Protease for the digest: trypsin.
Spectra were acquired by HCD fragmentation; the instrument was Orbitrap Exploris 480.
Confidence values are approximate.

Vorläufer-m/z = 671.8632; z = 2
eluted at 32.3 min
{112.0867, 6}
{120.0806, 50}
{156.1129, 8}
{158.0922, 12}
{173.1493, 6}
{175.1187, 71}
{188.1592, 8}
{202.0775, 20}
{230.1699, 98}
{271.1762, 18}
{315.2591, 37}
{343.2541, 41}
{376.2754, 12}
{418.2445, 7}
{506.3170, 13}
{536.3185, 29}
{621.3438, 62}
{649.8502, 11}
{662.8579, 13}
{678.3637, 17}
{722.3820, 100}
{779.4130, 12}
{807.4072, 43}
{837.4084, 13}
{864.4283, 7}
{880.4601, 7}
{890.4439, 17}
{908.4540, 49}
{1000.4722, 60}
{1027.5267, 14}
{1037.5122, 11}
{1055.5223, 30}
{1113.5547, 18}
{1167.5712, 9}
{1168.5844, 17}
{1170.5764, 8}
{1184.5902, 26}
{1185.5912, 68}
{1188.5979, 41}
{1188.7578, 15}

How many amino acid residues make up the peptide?
Residues: 9.

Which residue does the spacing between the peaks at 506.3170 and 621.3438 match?
The peaks are 115.0268 apart, matching aspartate (D) with residue mass 115.0269.

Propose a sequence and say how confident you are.
(tmt)-IYDGETFLR
Posterior probability: 99%
Runners-up: none found

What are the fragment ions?
ion	m/z
y1 +R	175.1187
y4 +TFL	536.3185
y6 +GE	722.3820
y7 +D	837.4084
y8 +Y	1000.4722
b1 +(tmt)-I	343.2541
b2 +Y	506.3170
b3 +D	621.3438
b4 +G	678.3637
b5 +E	807.4072
b6 +T	908.4540
b7 +F	1055.5223
y1-NH3	158.0922
y2-NH3	271.1762
y3-NH3	418.2445
b6-H2O	890.4439
b7-H2O	1037.5122
a1	315.2591
a5	779.4130
a6	880.4601
a7	1027.5267
precursor-H2O++	662.8579
imm(R-NH3)	112.0867
imm(F)	120.0806
intact tag	230.1699

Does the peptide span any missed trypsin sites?
No missed cleavages.